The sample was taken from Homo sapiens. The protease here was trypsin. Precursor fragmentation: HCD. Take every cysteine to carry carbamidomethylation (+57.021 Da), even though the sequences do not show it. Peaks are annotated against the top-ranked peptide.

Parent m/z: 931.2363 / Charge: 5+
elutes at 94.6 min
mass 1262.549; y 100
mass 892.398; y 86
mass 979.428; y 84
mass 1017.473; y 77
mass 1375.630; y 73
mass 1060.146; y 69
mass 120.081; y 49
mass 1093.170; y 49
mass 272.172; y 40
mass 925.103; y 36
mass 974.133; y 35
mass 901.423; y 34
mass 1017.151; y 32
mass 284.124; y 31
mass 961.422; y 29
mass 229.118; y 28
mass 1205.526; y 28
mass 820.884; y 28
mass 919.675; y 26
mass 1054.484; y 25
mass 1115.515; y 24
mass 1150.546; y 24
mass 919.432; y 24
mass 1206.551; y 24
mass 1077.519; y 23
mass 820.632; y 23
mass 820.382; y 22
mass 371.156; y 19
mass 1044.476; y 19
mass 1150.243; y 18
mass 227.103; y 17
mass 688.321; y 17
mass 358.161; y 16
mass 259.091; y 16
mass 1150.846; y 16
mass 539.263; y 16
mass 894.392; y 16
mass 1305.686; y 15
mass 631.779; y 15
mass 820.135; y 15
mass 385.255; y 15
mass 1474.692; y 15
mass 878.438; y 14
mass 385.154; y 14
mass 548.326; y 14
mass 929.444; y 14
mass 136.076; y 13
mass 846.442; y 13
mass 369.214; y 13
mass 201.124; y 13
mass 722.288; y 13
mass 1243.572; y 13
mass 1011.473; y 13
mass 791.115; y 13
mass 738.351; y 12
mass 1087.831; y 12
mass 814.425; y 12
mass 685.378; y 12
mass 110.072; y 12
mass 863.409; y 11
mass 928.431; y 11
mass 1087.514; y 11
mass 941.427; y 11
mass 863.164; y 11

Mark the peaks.
272.172 y2 +PR, 385.255 y3 +I, 548.326 y4 +Y, 685.378 y5 +H, 814.425 y6 +E, 929.444 y7 +D, 1044.476 y8 +D, 1115.515 y9 +A, 1243.572 y10 +Q, 901.423 y22(3+), 925.103 y23(3+) +A, 974.133 y24(3+) +F, 1017.151 y25(3+) +E, 1060.146 y26(3+) +E, 1093.170 y27(3+) +V, 385.154 b3 +(-17.03)-QLC, 722.288 b6 +AEH, 892.398 b8 +GI, 979.428 b9 +S, 1205.526 b11 +PE, 1262.549 b12 +G, 631.779 b12(2+), 1375.630 b13 +I, 688.321 b13(2+), 1474.692 b14 +V, 961.422 b9-18, 1017.473 b19-18(2+), 201.124 internal IS, 227.103 internal PE, 229.118 internal VE, 259.091 internal EE, 284.124 internal PEG, 358.161 internal VEE, 371.156 internal SPEG, 110.072 imm(H), 120.081 imm(F), 136.076 imm(Y)

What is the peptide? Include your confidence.
(-17.03)-QLCAEHGISPEGIVEEFATEGTDRKDVFFYQADDEHYIPR
Conf.: confident, 99%

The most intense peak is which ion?
The ion at m/z 1262.549 is b12, corresponding to the first 12 residues (QLCAEHGISPEG), charge 1+.

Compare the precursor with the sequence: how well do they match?
Calculation gives m/z 931.2320, hence an error of +4.6 ppm.

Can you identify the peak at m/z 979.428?
The peak at m/z 979.428 is b9: the first 9 residues (QLCAEHGIS), charge 1+.